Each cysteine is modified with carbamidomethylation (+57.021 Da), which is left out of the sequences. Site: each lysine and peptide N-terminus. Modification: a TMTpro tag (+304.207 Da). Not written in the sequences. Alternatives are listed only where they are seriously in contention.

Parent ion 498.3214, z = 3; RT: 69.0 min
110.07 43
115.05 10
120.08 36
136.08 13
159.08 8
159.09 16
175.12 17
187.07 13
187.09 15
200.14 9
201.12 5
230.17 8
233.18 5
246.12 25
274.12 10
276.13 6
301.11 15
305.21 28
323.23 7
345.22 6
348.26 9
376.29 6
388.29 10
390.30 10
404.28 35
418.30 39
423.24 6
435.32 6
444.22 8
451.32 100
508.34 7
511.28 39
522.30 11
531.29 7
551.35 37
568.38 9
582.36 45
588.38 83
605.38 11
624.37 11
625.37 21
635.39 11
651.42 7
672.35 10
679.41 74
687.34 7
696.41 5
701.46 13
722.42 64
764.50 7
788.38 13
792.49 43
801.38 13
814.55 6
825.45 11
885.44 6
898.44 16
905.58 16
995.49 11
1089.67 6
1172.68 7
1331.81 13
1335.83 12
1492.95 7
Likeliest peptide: VFQLIHK (0.80); alternatively VFQLLHK (0.15)
Neutral mass: 1491.942 Da
Fragment matches for the first candidate: y1 = 451.32 | y2 = 588.38 | y3 = 701.46 | y4 = 814.55 | y6 = 1089.67 | b1 = 404.28 | b2 = 551.35 | b3 = 679.41 | b4 = 792.49 | b5 = 905.58 | a1 = 376.29 | a3 = 651.42 | a4 = 764.50 | prec = 1492.95 | internal FQ = 276.13 | Imm-H = 110.07 | Imm-F = 120.08 | whole tag = 305.21

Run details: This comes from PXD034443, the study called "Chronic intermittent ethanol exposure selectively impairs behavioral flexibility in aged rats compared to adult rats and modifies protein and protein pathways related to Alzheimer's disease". The analysed material came from Rattus norvegicus. Experimental condition: material: hippocampus; time: aged (70 weeks old at start); tmt mix: ethanol gavage and water gavage rats; fraction: 4. Digestion of the proteins employed trypsin. The peptides were measured on Q Exactive HF.